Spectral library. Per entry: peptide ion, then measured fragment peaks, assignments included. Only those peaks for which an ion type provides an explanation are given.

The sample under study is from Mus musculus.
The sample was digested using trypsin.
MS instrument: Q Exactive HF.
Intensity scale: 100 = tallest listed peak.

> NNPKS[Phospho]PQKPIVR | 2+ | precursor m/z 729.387
175.119 29 y1
212.067 7 b2-NH3
226.155 51 int(PK)
229.093 8 b2
274.188 8 y2
453.780 13 y8-H3PO4++
484.325 26 y4
523.267 10 b5-H3PO4
612.416 13 y5
837.532 100 y7
906.550 85 y8-H3PO4
1131.700 41 y10-H3PO4
Probability correct: 99%

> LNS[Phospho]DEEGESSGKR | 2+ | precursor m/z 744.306
175.119 46 y1
211.108 9 b2-NH3
228.134 19 b2
447.263 11 y4
534.299 37 y5
581.750 21 y11-H3PO4++
720.362 100 y7
831.398 11 y8-H2O
849.407 76 y8
960.432 14 y9-H2O
978.447 51 y9
1093.474 21 y10
1162.485 25 y11-H3PO4
1276.531 53 y12-H3PO4
Probability correct: 99%

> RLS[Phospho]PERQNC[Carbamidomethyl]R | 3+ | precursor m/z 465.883
158.093 14 y1-NH3
175.119 58 y1
270.192 46 b2
339.214 47 b3-H3PO4
449.191 10 y3
560.226 9 y4-NH3
577.254 40 y4
716.326 9 y5-NH3
733.350 31 y5
845.370 9 y6-NH3
959.448 100 y7
1141.552 37 y9-H3PO4
Probability correct: 99%

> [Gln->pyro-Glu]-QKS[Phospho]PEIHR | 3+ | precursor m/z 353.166
156.593 14 y2++
158.093 13 y1-NH3
175.119 100 y1
222.124 15 b2-H2O
240.133 22 b2
309.157 14 b3-H3PO4
312.178 55 y2
406.212 21 b4-H3PO4
425.263 33 y3
536.289 14 y4-H2O
554.300 18 y4
Probability correct: 99%

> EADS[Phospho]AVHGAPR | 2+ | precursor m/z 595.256
173.092 9 a2
175.120 11 y1
183.076 7 b2-H2O
226.119 5 int(GAP)
255.144 10 y2-NH3
266.125 5 int(HGA)
272.172 16 y2
298.103 3 b3-H2O
343.208 6 y3
388.710 7 y8-H3PO4++
400.231 60 y4
456.169 3 b5-H3PO4
537.290 100 y5
546.268 3 precursor-H3PO4++
636.356 17 y6
707.396 3 y7
776.414 3 y8-H3PO4
891.447 33 y9-H3PO4
962.472 3 y10-H3PO4
Probability correct: 99%